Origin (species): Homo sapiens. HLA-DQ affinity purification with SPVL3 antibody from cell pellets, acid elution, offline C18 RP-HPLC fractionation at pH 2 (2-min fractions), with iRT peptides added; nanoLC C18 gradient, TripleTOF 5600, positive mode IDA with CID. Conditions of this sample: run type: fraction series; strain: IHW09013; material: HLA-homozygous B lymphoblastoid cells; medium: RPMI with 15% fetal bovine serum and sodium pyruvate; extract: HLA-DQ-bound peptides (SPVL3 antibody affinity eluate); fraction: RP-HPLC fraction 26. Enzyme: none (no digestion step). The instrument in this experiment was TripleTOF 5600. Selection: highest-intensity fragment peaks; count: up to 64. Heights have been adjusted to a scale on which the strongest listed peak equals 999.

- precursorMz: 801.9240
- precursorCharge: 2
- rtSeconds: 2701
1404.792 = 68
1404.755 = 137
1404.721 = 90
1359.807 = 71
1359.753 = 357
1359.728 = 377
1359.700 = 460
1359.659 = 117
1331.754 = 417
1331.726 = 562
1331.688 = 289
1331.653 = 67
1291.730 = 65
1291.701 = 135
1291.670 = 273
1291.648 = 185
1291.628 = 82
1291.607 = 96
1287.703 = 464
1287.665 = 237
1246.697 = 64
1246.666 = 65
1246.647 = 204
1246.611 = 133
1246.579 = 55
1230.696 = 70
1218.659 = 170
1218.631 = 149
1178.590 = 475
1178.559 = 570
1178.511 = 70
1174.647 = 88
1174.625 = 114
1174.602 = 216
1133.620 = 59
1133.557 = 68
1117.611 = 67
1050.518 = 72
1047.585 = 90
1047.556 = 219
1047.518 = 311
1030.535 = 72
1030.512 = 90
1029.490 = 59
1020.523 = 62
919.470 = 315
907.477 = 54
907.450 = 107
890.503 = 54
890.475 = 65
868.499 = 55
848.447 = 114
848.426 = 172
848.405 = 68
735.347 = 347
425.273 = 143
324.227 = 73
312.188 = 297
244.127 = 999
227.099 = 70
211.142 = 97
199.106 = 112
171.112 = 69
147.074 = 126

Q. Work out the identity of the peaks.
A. {"147.074": "y1 +Q", "244.127": "y2 +P", "919.470": "y8", "1047.518": "y10 +GA", "1331.726": "y12 +RK", "1117.611": "b11", "1246.611": "b12 +E", "1359.700": "b13 +L", "227.099": "y2-17", "1029.490": "y10-18", "1030.512": "y10-17", "1218.631": "a12"}

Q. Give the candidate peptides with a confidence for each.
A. VDGRKGAHAPQELPQ
ID confidence: 0.99

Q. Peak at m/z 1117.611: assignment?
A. m/z 1117.611, ion b11, the first 11 residues (VDGRKGAHAPQ), charge 1+.

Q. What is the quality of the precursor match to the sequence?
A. The computed m/z is 801.9210; the error is therefore +3.8 ppm.

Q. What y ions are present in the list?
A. y1, y2, y8, y10 and y12.

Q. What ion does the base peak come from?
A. For m/z 244.127, the assignment is y2: the last 2 residues (PQ), charge 1+.